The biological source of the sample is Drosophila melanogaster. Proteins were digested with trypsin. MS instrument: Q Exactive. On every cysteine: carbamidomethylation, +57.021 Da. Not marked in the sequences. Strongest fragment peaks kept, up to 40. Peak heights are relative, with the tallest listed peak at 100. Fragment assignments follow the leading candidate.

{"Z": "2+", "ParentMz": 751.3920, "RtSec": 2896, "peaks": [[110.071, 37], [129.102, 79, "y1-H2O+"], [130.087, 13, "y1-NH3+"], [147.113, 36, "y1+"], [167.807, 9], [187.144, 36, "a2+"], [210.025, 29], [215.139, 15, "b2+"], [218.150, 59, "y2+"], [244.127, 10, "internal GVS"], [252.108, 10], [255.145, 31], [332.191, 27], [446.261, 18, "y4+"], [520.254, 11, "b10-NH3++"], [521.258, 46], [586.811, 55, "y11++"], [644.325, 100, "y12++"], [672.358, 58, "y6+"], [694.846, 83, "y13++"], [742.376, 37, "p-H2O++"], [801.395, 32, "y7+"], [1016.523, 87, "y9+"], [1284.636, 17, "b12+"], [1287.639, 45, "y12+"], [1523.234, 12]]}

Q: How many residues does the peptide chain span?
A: Residue count: 14.

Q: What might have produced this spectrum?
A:
* LTN(deam)GVSKEPEVEAK (firm)